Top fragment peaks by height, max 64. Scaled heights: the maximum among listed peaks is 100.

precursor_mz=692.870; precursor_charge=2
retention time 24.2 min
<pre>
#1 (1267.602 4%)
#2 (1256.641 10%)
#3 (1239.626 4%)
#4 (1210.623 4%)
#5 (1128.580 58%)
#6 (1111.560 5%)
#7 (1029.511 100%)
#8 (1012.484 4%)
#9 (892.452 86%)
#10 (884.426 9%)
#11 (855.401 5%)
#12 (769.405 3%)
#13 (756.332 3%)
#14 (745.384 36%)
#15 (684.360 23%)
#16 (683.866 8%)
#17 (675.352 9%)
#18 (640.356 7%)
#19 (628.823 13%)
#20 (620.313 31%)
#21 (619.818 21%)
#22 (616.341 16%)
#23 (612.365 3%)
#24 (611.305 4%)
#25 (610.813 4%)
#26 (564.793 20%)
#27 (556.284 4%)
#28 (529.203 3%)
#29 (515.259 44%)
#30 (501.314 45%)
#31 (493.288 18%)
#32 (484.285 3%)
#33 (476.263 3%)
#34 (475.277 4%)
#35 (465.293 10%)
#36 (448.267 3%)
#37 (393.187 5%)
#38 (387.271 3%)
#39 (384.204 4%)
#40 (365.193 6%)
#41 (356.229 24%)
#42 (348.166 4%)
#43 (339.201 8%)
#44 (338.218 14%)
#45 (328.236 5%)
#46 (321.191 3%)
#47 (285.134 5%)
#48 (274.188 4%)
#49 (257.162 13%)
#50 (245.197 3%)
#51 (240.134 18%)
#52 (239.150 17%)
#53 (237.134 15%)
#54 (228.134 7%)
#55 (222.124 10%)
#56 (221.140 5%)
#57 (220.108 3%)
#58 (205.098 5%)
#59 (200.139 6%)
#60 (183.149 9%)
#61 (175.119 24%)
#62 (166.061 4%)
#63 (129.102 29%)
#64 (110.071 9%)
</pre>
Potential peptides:
1. KQVHFEDNLVR [almost certain, 99%]
Theoretical neutral mass: 1383.7259 Da | Matched intensity: 87% | Neutral mass: 1383.725 Da | Order taken from the database: none
Assignments:
| m/z | ion |
|---|---|
| 175.119 | y1 +R |
| 274.188 | y2 +V |
| 387.271 | y3 +L |
| 501.314 | y4 +N |
| 616.341 | y5 +D |
| 745.384 | y6 +E |
| 892.452 | y7 +F |
| 1029.511 | y8 +H |
| 515.259 | y8^2 |
| 1128.580 | y9 +V |
| 564.793 | y9^2 |
| 1256.641 | y10 +Q |
| 628.823 | y10^2 |
| 257.162 | b2 +KQ |
| 356.229 | b3 +V |
| 493.288 | b4 +H |
| 640.356 | b5 +F |
| 769.405 | b6 +E |
| 884.426 | b7 +D |
| 1111.560 | b9 +NL |
| 556.284 | b9^2 |
| 1210.623 | b10 +V |
| 484.285 | y4-NH3 |
| 1012.484 | y8-NH3 |
| 619.818 | y10-H2O^2 |
| 620.313 | y10-NH3^2 |
| 239.150 | b2-H2O |
| 240.134 | b2-NH3 |
| 338.218 | b3-H2O |
| 339.201 | b3-NH3 |
| 475.277 | b4-H2O |
| 476.263 | b4-NH3 |
| 328.236 | a3 |
| 465.293 | a4 |
| 612.365 | a5 |
| 683.866 | precursor-H2O^2 |
| 684.360 | precursor-NH3^2 |
| 200.139 | int(QV-CO) |
| 228.134 | int(QV) |
| 237.134 | int(VH) |
| 285.134 | int(HF) |
| 365.193 | int(QVH) |
| 384.204 | int(VHF) |
| 529.203 | int(HFED) |
| 110.071 | imm H |

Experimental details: Conditions of this sample: run type: standard. Fragmentation: HCD. The peptides are synthetic standards.